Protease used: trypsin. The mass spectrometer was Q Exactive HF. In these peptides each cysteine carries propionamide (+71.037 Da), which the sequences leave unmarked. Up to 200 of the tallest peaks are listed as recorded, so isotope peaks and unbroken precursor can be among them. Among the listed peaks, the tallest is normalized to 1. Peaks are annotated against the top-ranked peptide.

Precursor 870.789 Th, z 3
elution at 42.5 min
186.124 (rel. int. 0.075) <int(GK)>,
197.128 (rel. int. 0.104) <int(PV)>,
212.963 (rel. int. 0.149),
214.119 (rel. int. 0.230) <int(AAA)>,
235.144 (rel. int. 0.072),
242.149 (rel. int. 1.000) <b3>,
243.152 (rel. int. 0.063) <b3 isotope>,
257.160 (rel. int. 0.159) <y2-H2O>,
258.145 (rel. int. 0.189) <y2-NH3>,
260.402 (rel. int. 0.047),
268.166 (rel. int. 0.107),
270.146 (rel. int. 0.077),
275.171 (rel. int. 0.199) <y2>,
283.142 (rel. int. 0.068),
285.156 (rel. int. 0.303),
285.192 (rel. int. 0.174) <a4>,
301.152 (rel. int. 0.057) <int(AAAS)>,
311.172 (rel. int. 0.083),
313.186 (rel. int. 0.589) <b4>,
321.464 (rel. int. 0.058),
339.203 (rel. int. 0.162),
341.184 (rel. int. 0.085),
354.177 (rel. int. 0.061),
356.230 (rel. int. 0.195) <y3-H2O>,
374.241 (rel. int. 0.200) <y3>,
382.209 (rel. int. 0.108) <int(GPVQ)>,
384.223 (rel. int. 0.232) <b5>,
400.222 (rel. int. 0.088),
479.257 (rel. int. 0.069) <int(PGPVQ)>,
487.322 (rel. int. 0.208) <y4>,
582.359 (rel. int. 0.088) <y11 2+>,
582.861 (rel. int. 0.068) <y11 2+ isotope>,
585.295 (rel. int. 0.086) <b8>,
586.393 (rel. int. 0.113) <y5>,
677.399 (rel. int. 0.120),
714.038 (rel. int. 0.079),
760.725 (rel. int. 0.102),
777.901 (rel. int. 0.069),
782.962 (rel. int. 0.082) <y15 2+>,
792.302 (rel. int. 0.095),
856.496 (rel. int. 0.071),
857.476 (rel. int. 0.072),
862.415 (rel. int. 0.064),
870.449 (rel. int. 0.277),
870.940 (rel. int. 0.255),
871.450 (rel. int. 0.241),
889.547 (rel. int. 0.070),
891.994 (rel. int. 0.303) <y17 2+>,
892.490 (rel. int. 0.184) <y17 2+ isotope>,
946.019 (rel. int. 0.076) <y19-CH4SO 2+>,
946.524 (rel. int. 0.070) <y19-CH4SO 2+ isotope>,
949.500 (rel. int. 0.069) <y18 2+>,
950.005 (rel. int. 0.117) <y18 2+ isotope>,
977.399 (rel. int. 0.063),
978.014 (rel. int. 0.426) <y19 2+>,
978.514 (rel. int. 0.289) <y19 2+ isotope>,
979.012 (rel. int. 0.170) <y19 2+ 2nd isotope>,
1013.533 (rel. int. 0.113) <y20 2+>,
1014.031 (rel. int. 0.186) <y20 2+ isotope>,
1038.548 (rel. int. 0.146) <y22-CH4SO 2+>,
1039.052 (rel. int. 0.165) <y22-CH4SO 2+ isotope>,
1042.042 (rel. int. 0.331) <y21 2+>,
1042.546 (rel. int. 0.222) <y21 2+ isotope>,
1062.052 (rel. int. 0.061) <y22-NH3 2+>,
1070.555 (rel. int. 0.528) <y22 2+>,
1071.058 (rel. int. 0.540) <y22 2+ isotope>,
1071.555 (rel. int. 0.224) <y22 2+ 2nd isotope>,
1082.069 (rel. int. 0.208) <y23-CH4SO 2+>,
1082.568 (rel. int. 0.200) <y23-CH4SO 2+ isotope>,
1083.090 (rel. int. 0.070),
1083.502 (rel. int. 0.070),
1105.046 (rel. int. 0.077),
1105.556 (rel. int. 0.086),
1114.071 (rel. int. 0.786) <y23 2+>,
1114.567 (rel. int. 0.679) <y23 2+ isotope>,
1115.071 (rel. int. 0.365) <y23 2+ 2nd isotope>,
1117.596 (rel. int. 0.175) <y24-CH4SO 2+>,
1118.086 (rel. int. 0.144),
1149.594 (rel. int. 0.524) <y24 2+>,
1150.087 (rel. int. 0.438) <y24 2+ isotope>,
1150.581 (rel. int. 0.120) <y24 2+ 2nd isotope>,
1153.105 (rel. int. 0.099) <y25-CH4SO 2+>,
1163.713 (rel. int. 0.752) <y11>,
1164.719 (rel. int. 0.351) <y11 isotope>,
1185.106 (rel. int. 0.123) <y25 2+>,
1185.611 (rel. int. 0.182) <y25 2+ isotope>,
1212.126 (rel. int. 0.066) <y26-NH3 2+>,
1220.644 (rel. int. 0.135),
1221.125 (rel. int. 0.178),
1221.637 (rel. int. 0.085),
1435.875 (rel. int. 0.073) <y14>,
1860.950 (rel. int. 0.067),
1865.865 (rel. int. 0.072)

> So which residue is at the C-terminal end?
Lysine [K].

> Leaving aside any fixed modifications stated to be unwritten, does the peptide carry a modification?
Yes; oxidation on M13.

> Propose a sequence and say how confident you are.
AVAAASGGAGDAM[Oxidation]ESGKPGPVQVVLVQK
How sure: firm
Could also be: none

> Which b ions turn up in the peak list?
b3, b4, b5 and b8.

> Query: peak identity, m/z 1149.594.
Ion y24 2+ is the peak at m/z 1149.594: the last 24 residues (ASGGAGDAMESGKPGPVQVVLVQK), charge 2+.

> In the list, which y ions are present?
y2, y3, y4, y5, y11, y14, y15, y17, y18, y19, y20, y21, y22, y23, y24 and y25.